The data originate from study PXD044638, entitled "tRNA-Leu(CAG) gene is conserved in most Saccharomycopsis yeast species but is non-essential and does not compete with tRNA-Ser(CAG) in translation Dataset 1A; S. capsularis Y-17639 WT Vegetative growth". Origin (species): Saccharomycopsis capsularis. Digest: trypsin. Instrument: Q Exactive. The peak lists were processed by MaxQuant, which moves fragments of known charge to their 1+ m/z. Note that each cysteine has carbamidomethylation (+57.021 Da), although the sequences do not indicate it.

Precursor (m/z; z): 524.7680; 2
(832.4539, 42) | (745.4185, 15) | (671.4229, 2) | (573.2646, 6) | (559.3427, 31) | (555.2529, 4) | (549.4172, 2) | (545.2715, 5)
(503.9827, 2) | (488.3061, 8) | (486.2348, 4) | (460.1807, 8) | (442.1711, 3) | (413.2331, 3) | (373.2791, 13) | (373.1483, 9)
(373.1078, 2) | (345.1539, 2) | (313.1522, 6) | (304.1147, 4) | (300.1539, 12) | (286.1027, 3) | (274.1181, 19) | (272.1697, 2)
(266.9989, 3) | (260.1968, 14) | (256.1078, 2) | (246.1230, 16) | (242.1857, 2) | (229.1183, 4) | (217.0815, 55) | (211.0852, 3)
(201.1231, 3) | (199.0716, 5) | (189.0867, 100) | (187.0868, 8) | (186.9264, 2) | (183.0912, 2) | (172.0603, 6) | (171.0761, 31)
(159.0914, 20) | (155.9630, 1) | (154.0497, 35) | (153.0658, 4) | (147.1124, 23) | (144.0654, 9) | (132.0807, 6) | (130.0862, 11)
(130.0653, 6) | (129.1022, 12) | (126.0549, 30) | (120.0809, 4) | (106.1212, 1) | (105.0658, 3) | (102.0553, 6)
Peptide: SESWADLLK (secure, 99%)
Chemical formula: C47H73N11O16
Calculated monoisotopic mass: 1047.5237 Da
Backbone bonds with an ion: 7 of 8
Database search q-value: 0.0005
Precursor neutral mass: 1047.521 Da
Peak labels: imm E at 102.06; y1-H2O at 129.10; y1-NH3 at 130.09; y1 at 147.11; imm W at 159.09; a2 at 189.09; b2-H2O at 199.07; int. DL-CO at 201.12; b2 at 217.08; int. DL at 229.12; y2-H2O at 242.19; int. SW-CO at 246.12; int. SW-H2O at 256.11; y2 at 260.20; int. SW at 274.12; b3-H2O at 286.10; int. ADL at 300.15; b3 at 304.11; int. SWA at 345.15; int. WAD at 373.15; y3 at 373.28; int. SWAD at 460.18; int. WADL at 486.23; y4 at 488.31; y5 at 559.34; y6 at 745.42; y7 at 832.45